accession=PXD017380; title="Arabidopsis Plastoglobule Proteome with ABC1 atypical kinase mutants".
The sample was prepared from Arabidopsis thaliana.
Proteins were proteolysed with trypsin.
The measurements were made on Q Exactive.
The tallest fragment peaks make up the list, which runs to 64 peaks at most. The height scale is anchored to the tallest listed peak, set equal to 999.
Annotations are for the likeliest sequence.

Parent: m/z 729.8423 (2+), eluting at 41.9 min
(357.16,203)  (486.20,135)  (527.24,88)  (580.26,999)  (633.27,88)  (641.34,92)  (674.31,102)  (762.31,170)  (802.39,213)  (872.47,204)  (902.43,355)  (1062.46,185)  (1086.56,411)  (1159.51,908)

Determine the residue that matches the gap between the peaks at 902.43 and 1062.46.
Subtraction gives 160.03, which matches the residue mass of cysteine (C) with carbamidomethylation (160.03).

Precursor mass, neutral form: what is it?
Taking the proton mass 1.00728 off the m/z and then multiplying by 2 gives 1457.670 Da.

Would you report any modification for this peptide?
Yes, the peptide carries carbamidomethylation on C4.

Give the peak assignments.
527.24	y4
674.31	y5 +F
902.43	y7 +VE
1062.46	y8 +C[Carbamidomethyl]
1159.51	y9 +P
580.26	y9++
357.16	PC[Carbamidomethyl]V internal
486.20	PC[Carbamidomethyl]VE internal
633.27	PC[Carbamidomethyl]VEF internal

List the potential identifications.
- WIPC[Carbamidomethyl]VEFELEH, confident